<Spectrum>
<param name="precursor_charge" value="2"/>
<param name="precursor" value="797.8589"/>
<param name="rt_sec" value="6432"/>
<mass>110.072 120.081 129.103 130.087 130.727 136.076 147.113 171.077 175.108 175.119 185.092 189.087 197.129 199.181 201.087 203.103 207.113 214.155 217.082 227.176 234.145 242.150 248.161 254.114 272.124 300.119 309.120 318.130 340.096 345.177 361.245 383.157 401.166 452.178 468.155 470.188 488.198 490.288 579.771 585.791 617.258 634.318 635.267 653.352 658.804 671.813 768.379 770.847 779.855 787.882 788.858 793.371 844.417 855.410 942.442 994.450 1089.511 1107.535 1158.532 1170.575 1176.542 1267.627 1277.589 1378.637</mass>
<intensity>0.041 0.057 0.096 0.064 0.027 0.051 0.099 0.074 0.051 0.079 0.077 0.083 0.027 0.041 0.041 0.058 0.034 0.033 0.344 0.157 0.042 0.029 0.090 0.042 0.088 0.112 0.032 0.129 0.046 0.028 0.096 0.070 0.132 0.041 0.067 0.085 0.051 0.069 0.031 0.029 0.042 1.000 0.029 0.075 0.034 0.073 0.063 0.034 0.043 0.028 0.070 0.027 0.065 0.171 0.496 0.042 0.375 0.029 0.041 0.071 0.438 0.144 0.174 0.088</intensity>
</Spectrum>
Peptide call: TDTTSFSSDYELTK
Certainty: 99%
Close rivals: none close
Mods: none; Calculated mass: 1593.7046 Da; Error: -0.9 ppm; Explained intensity: 57%; Cleavages seen: 12 of 13; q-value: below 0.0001; Protein match: phosphatidylinositol 3-kinase (Pi3K92E, H1ZY88); Residues: 129-142; Protein's organism: Drosophila melanogaster; Neutral mass: 1593.703 Da
Assignments: 147.113 (y1), 248.161 (y2), 361.245 (y3), 490.288 (y4), 653.352 (y5), 768.379 (y6), 855.410 (y7), 942.442 (y8), 1089.511 (y9), 1176.542 (y10), 1277.589 (y11), 1378.637 (y12), 217.082 (b2), 318.130 (b3), 129.103 (y1-H2O), 130.087 (y1-NH3), 1158.532 (y10-H2O), 579.771 (y10-H2O^2), 300.119 (b3-H2O), 401.166 (b4-H2O), 488.198 (b5-H2O), 635.267 (b6-H2O), 189.087 (a2), 788.858 (precursor-H2O^2), 175.108 (int(TT-CO)), 185.092 (int(TT-H2O)), 203.103 (int(TT)), 120.081 (imm. F), 136.076 (imm. Y)

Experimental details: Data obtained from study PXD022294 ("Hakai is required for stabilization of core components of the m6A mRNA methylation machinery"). Species of origin: Drosophila melanogaster. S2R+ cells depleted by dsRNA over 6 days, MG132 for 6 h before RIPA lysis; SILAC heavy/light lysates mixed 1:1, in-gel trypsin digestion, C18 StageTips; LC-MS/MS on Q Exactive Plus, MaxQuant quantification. Proteolysis was carried out with trypsin. These are HCD spectra acquired on Q Exactive Plus.